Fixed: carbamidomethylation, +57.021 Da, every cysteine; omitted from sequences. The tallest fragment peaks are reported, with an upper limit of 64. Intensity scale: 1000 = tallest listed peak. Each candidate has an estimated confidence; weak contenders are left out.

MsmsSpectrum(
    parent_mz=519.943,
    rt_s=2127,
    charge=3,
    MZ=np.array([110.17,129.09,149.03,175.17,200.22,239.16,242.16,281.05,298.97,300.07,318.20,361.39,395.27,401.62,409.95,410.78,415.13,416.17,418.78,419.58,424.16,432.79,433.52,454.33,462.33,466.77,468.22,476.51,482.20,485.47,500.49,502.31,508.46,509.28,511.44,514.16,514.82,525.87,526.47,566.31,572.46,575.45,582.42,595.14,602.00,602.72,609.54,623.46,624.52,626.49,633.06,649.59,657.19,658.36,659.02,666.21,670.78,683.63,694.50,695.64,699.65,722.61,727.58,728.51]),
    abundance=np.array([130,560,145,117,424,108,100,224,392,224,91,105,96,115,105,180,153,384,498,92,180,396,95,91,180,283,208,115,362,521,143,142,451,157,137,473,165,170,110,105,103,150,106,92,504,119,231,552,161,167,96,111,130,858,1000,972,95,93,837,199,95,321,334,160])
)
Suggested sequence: NLLRETHADLYRG, probability 0.99
Calculated mass: 1556.8059 Da | Share of listed intensity explained: 45% | Cleavages seen: 8 of 12 | From protein: Malonyl-CoA synthase (BK022_14825, A0A1S1NZ96) | Species: Methylorubrum extorquens | Measured neutral mass: 1556.807 Da
Fragment ions:
- y3, 395.27
- y4, 508.46
- y5, 623.46
- y6, 694.50
- y7++, 416.17
- y8++, 466.77
- y11++, 666.21
- y12++, 722.61
- y12+++, 482.20
- b5, 626.49
- b6, 727.58
- b7++, 432.79
- b9++, 525.87
- b10++, 582.42
- a2, 200.22
- y10++ or b5-NH3, 609.54
- p-H2O+++, 514.16
- immonium H, 110.17
- y4 13C, 509.28
- y5 13C, 624.52
- y6 13C, 695.64
- b6 13C, 728.51

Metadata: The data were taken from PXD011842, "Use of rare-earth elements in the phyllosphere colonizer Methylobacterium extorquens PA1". Biological source: Methylorubrum extorquens PA1. The sample: strain: PA1; material: bacterial cells. Proteins were cut into peptides with trypsin. Measured on Orbitrap Fusion (HCD). Low-resolution MS/MS; allow 0.5 m/z on fragment masses.